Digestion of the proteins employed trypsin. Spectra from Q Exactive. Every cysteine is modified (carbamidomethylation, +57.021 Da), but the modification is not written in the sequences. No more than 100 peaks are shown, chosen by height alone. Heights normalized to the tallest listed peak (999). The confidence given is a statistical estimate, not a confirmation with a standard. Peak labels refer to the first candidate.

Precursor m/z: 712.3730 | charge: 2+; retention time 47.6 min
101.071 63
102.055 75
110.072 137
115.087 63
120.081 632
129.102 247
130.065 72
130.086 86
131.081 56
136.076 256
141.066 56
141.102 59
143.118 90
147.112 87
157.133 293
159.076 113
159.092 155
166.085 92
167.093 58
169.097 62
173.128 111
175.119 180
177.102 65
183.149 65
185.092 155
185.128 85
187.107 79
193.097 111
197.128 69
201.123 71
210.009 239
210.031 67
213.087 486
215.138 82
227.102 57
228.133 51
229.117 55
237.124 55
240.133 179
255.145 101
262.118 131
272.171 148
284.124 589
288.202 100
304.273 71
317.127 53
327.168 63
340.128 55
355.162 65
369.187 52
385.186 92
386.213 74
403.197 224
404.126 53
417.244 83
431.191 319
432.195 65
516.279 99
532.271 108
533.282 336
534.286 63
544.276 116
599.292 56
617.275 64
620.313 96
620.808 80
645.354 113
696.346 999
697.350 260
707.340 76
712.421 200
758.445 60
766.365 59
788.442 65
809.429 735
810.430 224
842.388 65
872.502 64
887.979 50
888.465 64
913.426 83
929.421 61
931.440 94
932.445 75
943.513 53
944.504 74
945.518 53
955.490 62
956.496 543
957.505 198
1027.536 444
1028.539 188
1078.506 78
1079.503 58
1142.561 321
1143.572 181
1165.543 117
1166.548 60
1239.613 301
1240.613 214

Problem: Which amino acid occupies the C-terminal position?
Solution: The residue is arginine (R).

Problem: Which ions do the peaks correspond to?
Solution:
| m/z | ion |
|---|---|
| 696.346 | y(5)+ |
| 809.429 | y(6)+ |
| 120.081 | imm(F) |
| 284.124 | internal-PDA |
| 956.496 | y(7)+ |
| 213.087 | internal-PD |
| 1027.536 | y(8)+ |
| 533.282 | y(4)+ |
| 1142.561 | y(9)+ |
| 431.191 | internal-PDAF |
| 1239.613 | y(10)+ |
| 157.133 | a(2)+ |
| 697.350 | y(5)+ isotope |
| 136.076 | imm(Y) |
| 810.430 | y(6)+ isotope |
| 1240.613 | y(10)+ isotope |
| 957.505 | y(7)+ isotope |
| 1028.539 | y(8)+ isotope |
| 1143.572 | y(9)+ isotope |
| 175.119 | y(1)+ |
| 185.092 | internal-PD-CO |
| 272.171 | y(2)+ |
| 262.118 | internal-FN |
| 544.276 | internal-PDAFI |
| 255.145 | y(2)-NH3+ |
| 620.313 | y(10)++ |
| 185.128 | b(2)+ |
| 707.340 | internal-PDAFIY |
| 386.213 | y(3)+ |
| 432.195 | internal-PDAF isotope |
| 534.286 | y(4)+ isotope |
| 369.187 | y(3)-NH3+ |

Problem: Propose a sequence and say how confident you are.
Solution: AIPDAFIYFNPR - 99%